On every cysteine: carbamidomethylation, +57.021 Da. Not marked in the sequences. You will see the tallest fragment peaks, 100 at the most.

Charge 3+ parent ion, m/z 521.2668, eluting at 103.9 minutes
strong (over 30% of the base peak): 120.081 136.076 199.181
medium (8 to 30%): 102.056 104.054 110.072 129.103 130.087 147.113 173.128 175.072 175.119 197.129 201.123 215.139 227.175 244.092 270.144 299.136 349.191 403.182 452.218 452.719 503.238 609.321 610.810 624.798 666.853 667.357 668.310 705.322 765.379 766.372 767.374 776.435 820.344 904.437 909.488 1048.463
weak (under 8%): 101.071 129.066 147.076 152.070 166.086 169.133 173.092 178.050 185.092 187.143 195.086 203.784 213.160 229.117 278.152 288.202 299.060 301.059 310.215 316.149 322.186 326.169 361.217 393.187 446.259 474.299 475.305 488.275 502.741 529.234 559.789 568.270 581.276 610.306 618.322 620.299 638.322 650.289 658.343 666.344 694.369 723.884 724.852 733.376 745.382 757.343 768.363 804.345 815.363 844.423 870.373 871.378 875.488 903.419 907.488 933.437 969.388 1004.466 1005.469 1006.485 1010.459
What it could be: none found

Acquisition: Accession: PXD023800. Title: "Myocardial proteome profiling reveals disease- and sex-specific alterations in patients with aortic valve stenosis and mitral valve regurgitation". Derived from Homo sapiens. The peptides result from digestion with trypsin. Fragmentation by HCD.